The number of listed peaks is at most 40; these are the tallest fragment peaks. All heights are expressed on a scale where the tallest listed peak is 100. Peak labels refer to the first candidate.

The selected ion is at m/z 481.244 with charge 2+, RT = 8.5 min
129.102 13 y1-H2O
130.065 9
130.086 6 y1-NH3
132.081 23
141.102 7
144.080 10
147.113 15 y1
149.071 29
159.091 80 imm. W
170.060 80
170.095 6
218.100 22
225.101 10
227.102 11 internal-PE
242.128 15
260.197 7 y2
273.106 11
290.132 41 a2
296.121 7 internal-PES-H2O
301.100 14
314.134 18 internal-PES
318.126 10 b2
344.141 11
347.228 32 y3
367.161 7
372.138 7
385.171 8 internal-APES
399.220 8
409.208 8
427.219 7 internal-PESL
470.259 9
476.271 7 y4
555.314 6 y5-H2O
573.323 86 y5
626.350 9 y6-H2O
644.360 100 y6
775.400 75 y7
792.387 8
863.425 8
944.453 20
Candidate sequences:
  WMAPESLK - almost certain
Modifications: none; Formula: C44H68N10O12S; Share of listed intensity explained: 63%; Neutral mass: 960.473 Da; Order taken from the database: none

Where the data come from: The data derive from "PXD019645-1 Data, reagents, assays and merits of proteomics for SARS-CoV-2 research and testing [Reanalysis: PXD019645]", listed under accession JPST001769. Digestion was done with trypsin. Measured on Orbitrap Fusion Lumos.